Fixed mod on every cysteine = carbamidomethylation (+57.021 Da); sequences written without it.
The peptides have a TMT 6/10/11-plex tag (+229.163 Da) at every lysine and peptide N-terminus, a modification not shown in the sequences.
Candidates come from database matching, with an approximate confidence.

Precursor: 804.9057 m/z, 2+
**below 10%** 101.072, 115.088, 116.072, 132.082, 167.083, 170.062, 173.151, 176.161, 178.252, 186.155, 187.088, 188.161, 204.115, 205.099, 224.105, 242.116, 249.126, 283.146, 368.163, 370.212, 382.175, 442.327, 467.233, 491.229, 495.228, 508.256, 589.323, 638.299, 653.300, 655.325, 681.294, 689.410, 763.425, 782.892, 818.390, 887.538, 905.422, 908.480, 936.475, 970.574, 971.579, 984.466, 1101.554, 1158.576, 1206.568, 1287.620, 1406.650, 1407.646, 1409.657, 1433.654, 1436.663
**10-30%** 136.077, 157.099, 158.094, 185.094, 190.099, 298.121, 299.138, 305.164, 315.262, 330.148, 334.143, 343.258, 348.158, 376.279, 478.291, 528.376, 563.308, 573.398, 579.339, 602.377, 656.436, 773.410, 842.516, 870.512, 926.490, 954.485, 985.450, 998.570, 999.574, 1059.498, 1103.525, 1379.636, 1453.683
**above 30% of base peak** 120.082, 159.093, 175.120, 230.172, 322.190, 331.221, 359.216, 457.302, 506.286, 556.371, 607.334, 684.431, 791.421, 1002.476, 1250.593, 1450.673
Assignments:
175.120	y1
322.190	y2
508.256	y4
655.325	y5
818.390	y6
905.422	y7
1002.476	y8
1103.525	y9
1250.593	y10
359.216	b1
506.286	b2
607.334	b3
791.421	b5
954.485	b6
1101.554	b7
1158.576	b8
1287.620	b9
158.094	y1-NH3
305.164	y2-NH3
491.229	y4-NH3
638.299	y5-NH3
984.466	y8-H2O
985.450	y8-NH3
589.323	b3-H2O
773.410	b5-H2O
936.475	b6-H2O
331.221	a1
478.291	a2
579.339	a3
763.425	a5
926.490	a6
157.099	int PS-CO
167.083	int PS-H2O
185.094	int PS
205.099	int FG
249.126	int FT
330.148	int PSY-H2O
334.143	int FGE
348.158	int PSY
368.163	int YFG
495.228	int PSYF
681.294	int PSYFGE
120.082	imm. F
136.077	imm. Y
230.172	tag ion
Putative peptide: EFTPSYFGEFR (firm)
Precursor mass error: +9.0 ppm
Share of listed intensity explained: 56%
Bonds covered: 10 of 10
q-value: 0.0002
Precursor neutral mass: 1607.797 Da
Residues whose order the peaks leave open: none

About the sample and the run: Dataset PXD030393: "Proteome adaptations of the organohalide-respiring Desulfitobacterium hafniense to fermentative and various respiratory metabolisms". The material is from Desulfitobacterium hafniense DCB-2. Recorded for this sample: strain: DCB-2; material: cells; extract: OFF-Gel peptide fraction; fraction: 02. Protease for the digest: trypsin. Instrument = Orbitrap Fusion Lumos; fragmentation = HCD.